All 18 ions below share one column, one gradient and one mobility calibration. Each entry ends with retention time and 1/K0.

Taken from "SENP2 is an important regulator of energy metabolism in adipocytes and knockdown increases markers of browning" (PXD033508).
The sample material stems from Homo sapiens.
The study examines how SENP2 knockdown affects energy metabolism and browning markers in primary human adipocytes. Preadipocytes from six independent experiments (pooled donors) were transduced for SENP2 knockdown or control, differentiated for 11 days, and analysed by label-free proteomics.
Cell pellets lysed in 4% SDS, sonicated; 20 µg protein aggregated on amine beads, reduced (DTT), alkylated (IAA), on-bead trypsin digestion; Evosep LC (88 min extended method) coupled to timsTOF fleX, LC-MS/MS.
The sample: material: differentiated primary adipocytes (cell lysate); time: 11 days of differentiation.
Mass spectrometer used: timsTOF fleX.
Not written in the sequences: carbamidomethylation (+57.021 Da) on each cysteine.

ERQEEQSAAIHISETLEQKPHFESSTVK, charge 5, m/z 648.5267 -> 1/K0 0.896, RT 29.3 min
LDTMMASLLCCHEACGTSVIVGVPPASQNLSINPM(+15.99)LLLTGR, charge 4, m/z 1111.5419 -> 1/K0 0.986, RT 78.8 min
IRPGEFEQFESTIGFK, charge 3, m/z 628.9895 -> 1/K0 0.803, RT 52.0 min
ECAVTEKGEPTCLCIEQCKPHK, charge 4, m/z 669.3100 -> 1/K0 0.880, RT 12.4 min
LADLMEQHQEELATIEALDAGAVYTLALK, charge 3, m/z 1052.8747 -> 1/K0 1.263, RT 79.4 min
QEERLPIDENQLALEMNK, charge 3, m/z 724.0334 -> 1/K0 0.861, RT 40.6 min
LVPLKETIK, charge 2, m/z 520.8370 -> 1/K0 0.852, RT 12.4 min
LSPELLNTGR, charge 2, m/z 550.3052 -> 1/K0 0.855, RT 24.5 min
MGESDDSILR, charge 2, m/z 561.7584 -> 1/K0 0.847, RT 16.3 min
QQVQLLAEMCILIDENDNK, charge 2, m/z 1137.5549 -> 1/K0 1.235, RT 78.9 min
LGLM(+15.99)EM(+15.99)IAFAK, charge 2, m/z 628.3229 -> 1/K0 0.912, RT 37.9 min
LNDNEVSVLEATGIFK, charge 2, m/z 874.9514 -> 1/K0 1.058, RT 65.4 min
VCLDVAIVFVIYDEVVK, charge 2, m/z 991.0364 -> 1/K0 1.151, RT 81.2 min
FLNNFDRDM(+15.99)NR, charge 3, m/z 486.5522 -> 1/K0 0.734, RT 15.2 min
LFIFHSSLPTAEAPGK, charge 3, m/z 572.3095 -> 1/K0 0.820, RT 42.5 min
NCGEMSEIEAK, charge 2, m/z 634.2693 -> 1/K0 0.902, RT 9.8 min
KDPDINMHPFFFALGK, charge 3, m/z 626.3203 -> 1/K0 0.893, RT 55.4 min
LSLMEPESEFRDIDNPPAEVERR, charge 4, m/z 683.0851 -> 1/K0 0.900, RT 43.9 min